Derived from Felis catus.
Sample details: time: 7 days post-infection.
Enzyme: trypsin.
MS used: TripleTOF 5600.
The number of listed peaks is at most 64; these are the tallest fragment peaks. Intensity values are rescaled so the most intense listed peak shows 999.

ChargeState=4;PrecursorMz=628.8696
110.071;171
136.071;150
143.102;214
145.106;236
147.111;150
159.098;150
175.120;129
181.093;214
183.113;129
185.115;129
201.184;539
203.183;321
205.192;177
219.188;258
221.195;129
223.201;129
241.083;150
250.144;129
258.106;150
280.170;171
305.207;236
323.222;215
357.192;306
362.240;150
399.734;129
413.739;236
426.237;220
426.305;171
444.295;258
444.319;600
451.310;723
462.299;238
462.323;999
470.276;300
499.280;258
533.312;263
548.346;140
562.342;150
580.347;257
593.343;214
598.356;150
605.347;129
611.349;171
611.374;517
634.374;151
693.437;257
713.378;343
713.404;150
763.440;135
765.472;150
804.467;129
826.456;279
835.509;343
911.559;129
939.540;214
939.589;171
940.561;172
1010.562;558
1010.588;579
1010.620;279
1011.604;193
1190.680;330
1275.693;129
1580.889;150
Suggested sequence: (+304.21)-GHVDILAPTVQELAALEK(+304.21)
Assignment confidence: 0.99
Runners-up: none
Formula: C99[13C]14H190N28[15N]2O33; Theoretical neutral mass: 2511.4522 Da; Error: -1.2 ppm; Backbone bonds with an ion: 10 of 17; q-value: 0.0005; Protein: ATP-dependent RNA helicase (DDX1, A0ABI7X6H9); Organism: Felis catus; Residues whose order the peaks leave open: P8-L13, L16-E17
Peak annotations:
110.071;171 [H immonium]
136.071;150 [n/a]
143.102;214 [n/a]
145.106;236 [n/a]
147.111;150 [n/a]
159.098;150 [n/a]
175.120;129 [n/a]
181.093;214 [n/a]
183.113;129 [n/a]
185.115;129 [n/a]
201.184;539 [n/a]
203.183;321 [n/a]
205.192;177 [n/a]
219.188;258 [n/a]
221.195;129 [n/a]
223.201;129 [n/a]
241.083;150 [n/a]
250.144;129 [b2++]
258.106;150 [n/a]
280.170;171 [n/a]
305.207;236 [whole tag]
323.222;215 [n/a]
357.192;306 [b4++]
362.240;150 [b1]
399.734;129 [n/a]
413.739;236 [b5++]
426.237;220 [n/a]
426.305;171 [n/a]
444.295;258 [n/a]
444.319;600 [n/a]
451.310;723 [y1]
462.299;238 [n/a]
462.323;999 [n/a]
470.276;300 [b6++]
499.280;258 [b2]
533.312;263 [n/a]
548.346;140 [n/a]
562.342;150 [y2-H2O]
580.347;257 [b3-H2O]
593.343;214 [n/a]
598.356;150 [b3]
605.347;129 [n/a]
611.349;171 [n/a]
611.374;517 [n/a]
634.374;151 [n/a]
693.437;257 [y3]
713.378;343 [b4]
713.404;150 [n/a]
763.440;135 [n/a]
765.472;150 [n/a]
804.467;129 [n/a]
826.456;279 [b5]
835.509;343 [y5]
911.559;129 [n/a]
939.540;214 [b6]
939.589;171 [n/a]
940.561;172 [n/a]
1010.562;558 [n/a]
1010.588;579 [b7]
1010.620;279 [n/a]
1011.604;193 [n/a]
1190.680;330 [b9-H2O]
1275.693;129 [n/a]
1580.889;150 [n/a]